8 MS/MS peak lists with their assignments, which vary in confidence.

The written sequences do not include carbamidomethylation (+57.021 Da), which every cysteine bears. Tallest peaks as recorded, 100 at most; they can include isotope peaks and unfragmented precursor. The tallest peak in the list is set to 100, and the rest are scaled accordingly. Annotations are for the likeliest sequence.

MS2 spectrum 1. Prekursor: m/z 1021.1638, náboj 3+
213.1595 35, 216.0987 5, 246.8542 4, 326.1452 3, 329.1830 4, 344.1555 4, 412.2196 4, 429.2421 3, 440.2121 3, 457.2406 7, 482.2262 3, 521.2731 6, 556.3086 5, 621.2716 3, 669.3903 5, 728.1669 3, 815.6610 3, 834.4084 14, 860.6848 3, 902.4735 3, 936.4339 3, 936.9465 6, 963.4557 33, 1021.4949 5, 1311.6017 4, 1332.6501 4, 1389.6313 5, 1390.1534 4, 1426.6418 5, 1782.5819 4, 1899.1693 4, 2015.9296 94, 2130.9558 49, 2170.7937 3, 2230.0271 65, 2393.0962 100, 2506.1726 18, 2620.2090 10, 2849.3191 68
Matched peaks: 834.4084 [y7], 963.4557 [y8 +E], 482.2262 [y8(2+)], 621.2716 [y10(2+) +YD], 936.4339 [y16(2+)], 2015.9296 [y18 +GS], 2130.9558 [y19 +D], 2230.0271 [y20 +V], 2393.0962 [y21 +Y], 2506.1726 [y22 +L], 2620.2090 [y23 +N], 1389.6313 [y25(2+) +GT], 2849.3191 [y26 +A], 213.1595 [b2 +IV], 556.3086 [b6], 669.3903 [b7 +L], 216.0987 [internal-TN], 329.1830 [internal-TNL], 344.1555 [internal-AGTN]
Possible sequences:
* IVAGTNLYVDGSPYSGLLYDEPMSMGRR (probable, 90%)
Elemental formula: C134H209N35O43S2 | Precursor error: +0.4 ppm

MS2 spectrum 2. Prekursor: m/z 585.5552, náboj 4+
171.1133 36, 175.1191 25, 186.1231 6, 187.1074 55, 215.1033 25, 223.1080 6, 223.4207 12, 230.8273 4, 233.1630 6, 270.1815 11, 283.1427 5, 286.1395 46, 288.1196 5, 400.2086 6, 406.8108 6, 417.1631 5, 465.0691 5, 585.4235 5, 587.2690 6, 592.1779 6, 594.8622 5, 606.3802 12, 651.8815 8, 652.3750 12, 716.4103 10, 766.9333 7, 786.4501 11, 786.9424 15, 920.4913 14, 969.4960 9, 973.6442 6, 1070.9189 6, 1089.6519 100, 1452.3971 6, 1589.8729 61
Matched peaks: 175.1191 [y1 +R], 606.3802 [y4 +KFR], 1089.6519 [y9], 594.8622 [y10(2+) +V], 651.8815 [y11(2+) +N], 716.4103 [y12(2+) +E], 766.9333 [y13(2+) +T], 1589.8729 [y14 +G], 920.4913 [y16(2+) +SY], 171.1133 [b2 +VA], 286.1395 [b3 +D], 587.2690 [b6 +VDS], 786.4501 [y14-H2O(2+)], 786.9424 [y14-NH3(2+)], 969.4960 [y17-NH3(2+)], 187.1074 [internal-DV-CO], 215.1033 [internal-DV], 270.1815 [internal-VGI], 288.1196 [internal-GTE], 417.1631 [internal-DVDS]
Possible sequences:
* VADVDSYGTENVGIVVDKFRR (secure, 99%)
Elemental formula: C102H163N29O34 | Precursor error: -0.0 ppm

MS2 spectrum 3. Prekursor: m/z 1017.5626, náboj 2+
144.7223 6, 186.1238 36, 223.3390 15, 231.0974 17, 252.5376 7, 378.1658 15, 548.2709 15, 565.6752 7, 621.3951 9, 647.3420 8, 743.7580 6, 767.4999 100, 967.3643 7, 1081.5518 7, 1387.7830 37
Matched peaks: 767.4999 [y7], 1387.7830 [y13], 231.0974 [b2 +TE], 378.1658 [b3 +F], 548.2709 [b5 +VA], 647.3420 [b6 +V], 621.3951 [internal-PPLSII]
Possible sequences:
* TEFVAVIDSSAFPPLSIIK (probable, 90%)
Elemental formula: C96H152N20O28 | Precursor error: +1.1 ppm

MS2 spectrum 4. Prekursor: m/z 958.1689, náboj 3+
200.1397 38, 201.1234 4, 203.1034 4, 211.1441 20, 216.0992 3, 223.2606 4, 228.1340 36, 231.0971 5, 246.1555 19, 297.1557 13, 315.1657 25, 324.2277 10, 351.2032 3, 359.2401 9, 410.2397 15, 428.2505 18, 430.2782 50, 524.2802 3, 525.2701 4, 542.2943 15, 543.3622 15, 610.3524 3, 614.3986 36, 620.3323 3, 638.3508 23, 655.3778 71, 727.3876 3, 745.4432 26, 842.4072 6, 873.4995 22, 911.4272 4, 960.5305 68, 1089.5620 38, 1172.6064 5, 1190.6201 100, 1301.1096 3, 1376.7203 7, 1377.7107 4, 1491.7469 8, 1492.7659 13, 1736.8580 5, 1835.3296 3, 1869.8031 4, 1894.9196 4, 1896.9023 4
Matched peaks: 246.1555 [y2 +AR], 359.2401 [y3 +L], 430.2782 [y4 +A], 543.3622 [y5 +I], 614.3986 [y6 +A], 745.4432 [y7 +M], 873.4995 [y8 +Q], 960.5305 [y9 +S], 1089.5620 [y10 +E], 1190.6201 [y11 +T], 1376.7203 [y13 +SV], 1491.7469 [y14 +D], 228.1340 [b2 +NI], 315.1657 [b3 +S], 428.2505 [b4 +L], 542.2943 [b5 +N], 655.3778 [b6 +I], 1172.6064 [y11-H2O], 297.1557 [b3-H2O], 410.2397 [b4-H2O], 524.2802 [b5-H2O], 525.2701 [b5-NH3], 638.3508 [b6-NH3], 200.1397 [a2], 201.1234 [internal-IS], 203.1034 [internal-TE-CO], 211.1441 [internal-IP], 216.0992 [internal-SQ], 231.0971 [internal-TE], 324.2277 [internal-IPL]
Possible sequences:
* NISLNIPLISANMDSVTESQMAIALAR (secure, 99%)
Elemental formula: C122H210N34O41S2 | Precursor error: +0.5 ppm

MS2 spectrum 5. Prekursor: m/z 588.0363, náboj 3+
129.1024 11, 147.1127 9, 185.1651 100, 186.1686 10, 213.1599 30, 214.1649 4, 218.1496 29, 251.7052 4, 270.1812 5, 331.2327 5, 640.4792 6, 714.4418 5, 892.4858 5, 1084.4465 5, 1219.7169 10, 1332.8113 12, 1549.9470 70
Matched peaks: 147.1127 [y1 +K], 218.1496 [y2 +A], 331.2327 [y3 +I], 1549.9470 [y15], 213.1599 [b2 +VL], 270.1812 [b3 +G], 129.1024 [y1-H2O], 185.1651 [a2], 186.1686 [a2 iso1], 214.1649 [b2 iso1]
Possible sequences:
* VLGLNLRLPELAAAIAK (probable, 90%)
Elemental formula: C81H144N22O21 | Precursor error: -0.3 ppm

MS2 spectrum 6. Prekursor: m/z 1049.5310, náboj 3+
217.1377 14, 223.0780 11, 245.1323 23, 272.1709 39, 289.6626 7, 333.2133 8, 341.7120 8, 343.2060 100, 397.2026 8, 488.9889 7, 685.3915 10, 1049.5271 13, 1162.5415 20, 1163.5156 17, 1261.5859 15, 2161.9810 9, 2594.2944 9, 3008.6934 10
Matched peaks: 272.1709 [y2 +PR], 343.2060 [y3 +A], 1162.5415 [y10], 1261.5859 [y11 +V], 245.1323 [b2 +ML], 685.3915 [b6], 217.1377 [a2], 1049.5271 [precursor(3+)]
Possible sequences:
* MLVVELIIDTKDAMGANAVNTMCEAIAPR (uncertain, 60%)

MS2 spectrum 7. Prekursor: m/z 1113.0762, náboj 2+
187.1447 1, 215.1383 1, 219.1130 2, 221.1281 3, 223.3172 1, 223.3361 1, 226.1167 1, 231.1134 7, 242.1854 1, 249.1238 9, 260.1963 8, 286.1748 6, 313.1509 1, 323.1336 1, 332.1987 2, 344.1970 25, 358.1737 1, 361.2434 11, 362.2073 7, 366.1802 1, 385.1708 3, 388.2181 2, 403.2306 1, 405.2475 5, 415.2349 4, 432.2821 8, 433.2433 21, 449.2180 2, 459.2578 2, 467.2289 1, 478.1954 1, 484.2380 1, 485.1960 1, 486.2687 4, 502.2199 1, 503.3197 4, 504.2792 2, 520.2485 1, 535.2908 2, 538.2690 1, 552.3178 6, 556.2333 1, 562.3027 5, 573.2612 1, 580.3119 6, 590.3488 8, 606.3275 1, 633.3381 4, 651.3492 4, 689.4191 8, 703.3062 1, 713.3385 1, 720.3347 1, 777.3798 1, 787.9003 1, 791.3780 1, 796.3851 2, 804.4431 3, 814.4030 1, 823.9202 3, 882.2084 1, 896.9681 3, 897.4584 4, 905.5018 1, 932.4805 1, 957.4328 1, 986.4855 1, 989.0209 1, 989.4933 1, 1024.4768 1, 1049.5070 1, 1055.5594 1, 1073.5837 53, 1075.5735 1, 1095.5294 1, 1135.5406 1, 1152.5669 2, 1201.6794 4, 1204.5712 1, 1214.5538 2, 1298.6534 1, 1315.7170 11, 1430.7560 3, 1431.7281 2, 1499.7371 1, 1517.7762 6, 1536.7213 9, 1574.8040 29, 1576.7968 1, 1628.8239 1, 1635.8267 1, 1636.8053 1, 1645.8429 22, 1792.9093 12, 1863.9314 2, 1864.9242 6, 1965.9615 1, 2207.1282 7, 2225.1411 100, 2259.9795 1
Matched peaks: 260.1963 [y2 +IK], 361.2434 [y3 +T], 432.2821 [y4 +A], 503.3197 [y5 +A], 590.3488 [y6 +S], 689.4191 [y7 +V], 804.4431 [y8 +D], 905.5018 [y9 +T], 1073.5837 [y11 +PA], 1201.6794 [y12 +K], 1315.7170 [y13 +N], 1430.7560 [y14 +D], 1517.7762 [y15 +S], 1574.8040 [y16 +G], 787.9003 [y16(2+)], 1645.8429 [y17 +A], 1792.9093 [y18 +F], 896.9681 [y18(2+)], 1863.9314 [y19 +A], 932.4805 [y19(2+)], 989.0209 [y20(2+) +L], 249.1238 [b2 +FT], 362.2073 [b3 +L], 433.2433 [b4 +A], 580.3119 [b5 +F], 651.3492 [b6 +A], 1024.4768 [b10], 1152.5669 [b11 +K], 1536.7213 [b15], 1635.8267 [b16 +V], 1864.9242 [b19 +SAA], 1965.9615 [b20 +T], 242.1854 [y2-H2O], 1055.5594 [y11-H2O], 1628.8239 [y17-NH3], 814.4030 [y17-H2O(2+)], 231.1134 [b2-H2O], 344.1970 [b3-H2O], 415.2349 [b4-H2O], 562.3027 [b5-H2O], 633.3381 [b6-H2O], 777.3798 [b8-H2O], 1135.5406 [b11-NH3], 221.1281 [a2], 405.2475 [a4], 552.3178 [a5], 2225.1411 [precursor], 187.1447 [internal-TL-CO], 215.1383 [internal-TL], 219.1130 [internal-AF], 286.1748 [internal-TLA], 332.1987 [internal-LAF], 358.1737 [internal-DNK], 385.1708 [internal-PATD], 484.2380 [internal-PATDV]
Possible sequences:
* FTLAFAGSDNKPATDVSAATIK (secure, 99%)
Elemental formula: C99H157N25O33 | Precursor error: +0.1 ppm

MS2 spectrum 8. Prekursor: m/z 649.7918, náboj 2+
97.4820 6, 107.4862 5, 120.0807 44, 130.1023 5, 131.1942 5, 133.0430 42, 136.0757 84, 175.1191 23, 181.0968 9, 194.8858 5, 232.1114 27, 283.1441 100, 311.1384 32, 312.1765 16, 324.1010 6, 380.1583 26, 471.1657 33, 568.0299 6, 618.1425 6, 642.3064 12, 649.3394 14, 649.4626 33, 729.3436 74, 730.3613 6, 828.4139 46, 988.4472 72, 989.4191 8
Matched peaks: 175.1191 [y1 +R], 312.1765 [y2 +H], 642.3064 [y5 +CAV], 729.3436 [y6 +S], 828.4139 [y7 +V], 988.4472 [y8 +C], 311.1384 [b2 +FY], 471.1657 [b3 +C], 283.1441 [a2], 324.1010 [internal-YC], 120.0807 [immonium F], 133.0430 [immonium C(cam)], 136.0757 [immonium Y]
Possible sequences:
* FYCVSCAVHR (secure, 99%)
Elemental formula: C56H83N17O15S2 | Precursor error: -0.4 ppm

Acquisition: The analysed material came from Nitrososphaera viennensis EN76. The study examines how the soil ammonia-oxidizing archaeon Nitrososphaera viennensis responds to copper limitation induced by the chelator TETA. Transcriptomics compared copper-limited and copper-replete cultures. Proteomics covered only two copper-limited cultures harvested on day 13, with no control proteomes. Digestion: trypsin. Instrument for these spectra: Q Exactive Plus. Where isotope peaks gave a fragment's charge, it was converted to its singly charged m/z.